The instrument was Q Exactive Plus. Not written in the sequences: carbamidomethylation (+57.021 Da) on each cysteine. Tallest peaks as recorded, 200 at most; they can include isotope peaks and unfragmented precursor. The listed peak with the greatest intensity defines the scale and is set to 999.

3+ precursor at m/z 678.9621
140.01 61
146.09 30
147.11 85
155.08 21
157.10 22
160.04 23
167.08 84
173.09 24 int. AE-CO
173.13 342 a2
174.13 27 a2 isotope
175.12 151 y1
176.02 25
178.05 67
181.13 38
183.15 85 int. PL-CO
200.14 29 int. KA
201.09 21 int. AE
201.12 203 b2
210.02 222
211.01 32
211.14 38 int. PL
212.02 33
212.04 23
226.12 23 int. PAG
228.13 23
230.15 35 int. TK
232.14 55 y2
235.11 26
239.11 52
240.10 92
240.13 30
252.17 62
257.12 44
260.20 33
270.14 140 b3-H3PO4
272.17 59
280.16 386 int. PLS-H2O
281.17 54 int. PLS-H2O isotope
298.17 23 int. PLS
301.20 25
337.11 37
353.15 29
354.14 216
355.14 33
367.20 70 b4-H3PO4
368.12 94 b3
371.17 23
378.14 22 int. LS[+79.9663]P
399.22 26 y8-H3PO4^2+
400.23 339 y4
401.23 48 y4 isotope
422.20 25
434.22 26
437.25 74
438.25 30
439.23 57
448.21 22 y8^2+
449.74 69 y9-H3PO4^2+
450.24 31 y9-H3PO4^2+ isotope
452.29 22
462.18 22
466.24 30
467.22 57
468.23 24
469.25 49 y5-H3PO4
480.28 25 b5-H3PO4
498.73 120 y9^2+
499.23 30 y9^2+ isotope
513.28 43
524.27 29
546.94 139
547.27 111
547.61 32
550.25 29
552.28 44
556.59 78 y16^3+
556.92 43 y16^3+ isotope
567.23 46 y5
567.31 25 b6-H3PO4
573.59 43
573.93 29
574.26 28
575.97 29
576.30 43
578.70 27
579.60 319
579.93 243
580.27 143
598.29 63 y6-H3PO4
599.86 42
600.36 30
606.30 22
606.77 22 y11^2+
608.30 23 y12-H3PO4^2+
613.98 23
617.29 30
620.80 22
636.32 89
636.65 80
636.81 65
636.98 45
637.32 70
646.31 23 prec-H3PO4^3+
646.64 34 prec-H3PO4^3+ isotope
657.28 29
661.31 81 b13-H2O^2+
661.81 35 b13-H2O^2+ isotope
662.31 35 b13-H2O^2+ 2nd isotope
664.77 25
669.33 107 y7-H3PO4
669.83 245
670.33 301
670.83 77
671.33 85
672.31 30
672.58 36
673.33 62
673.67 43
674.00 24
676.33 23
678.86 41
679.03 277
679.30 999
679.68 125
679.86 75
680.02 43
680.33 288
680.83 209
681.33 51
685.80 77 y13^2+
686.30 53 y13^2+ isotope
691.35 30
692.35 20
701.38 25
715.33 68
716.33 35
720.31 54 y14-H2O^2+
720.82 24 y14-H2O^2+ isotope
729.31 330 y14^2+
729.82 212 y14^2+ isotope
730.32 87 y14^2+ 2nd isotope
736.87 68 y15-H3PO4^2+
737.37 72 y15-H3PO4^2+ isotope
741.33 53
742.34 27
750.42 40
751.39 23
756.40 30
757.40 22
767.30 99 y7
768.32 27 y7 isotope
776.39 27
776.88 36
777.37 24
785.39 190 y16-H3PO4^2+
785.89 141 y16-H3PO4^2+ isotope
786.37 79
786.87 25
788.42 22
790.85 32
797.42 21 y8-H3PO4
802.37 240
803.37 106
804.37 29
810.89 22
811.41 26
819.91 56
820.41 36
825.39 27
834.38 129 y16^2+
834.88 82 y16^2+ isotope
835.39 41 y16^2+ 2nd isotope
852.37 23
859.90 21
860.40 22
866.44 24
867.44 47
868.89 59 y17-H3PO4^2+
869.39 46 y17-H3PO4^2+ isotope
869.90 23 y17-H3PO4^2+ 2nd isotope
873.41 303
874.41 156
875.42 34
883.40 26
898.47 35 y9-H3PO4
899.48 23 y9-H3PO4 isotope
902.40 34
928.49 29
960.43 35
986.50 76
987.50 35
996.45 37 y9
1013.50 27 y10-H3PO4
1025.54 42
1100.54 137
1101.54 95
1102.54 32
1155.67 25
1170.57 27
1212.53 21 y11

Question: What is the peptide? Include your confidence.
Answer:
#1 SLS[+79.9663]PLSGTTDTKAES[+79.9663]PAGR (0.98)